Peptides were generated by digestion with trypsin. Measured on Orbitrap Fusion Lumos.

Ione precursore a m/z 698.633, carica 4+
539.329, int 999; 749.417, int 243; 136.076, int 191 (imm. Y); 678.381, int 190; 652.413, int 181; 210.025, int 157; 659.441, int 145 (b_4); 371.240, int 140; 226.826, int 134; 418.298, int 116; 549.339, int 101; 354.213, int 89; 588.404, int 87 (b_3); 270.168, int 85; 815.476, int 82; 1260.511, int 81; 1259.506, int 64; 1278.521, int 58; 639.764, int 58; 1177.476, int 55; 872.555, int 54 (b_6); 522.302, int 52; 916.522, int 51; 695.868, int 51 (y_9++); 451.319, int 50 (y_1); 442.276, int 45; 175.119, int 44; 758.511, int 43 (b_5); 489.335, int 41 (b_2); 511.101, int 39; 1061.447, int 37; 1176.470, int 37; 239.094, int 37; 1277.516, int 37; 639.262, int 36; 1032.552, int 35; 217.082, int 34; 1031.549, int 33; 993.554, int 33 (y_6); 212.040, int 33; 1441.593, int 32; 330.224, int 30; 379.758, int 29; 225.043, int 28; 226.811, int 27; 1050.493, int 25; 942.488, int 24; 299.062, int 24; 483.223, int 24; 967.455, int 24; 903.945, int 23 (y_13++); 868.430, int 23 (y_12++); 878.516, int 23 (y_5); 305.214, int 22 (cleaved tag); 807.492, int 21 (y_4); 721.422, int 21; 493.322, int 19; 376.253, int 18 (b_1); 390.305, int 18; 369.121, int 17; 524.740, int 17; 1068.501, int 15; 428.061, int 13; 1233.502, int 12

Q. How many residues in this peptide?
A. It has 20 residues.

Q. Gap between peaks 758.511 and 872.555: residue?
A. Gap 114.044: asparagine (N), residue mass 114.043.

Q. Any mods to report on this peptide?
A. Yes, the peptide has a TMTpro tag on the N-terminus, deamidation on N15 and a TMTpro tag on K20.

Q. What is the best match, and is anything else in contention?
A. {"(+304.21)-ALVAVNLASEEPYHN(+0.98)ALNEK(+304.21)": "very high"}

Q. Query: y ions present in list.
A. y1, y4, y5, y6, y9, y12 and y13.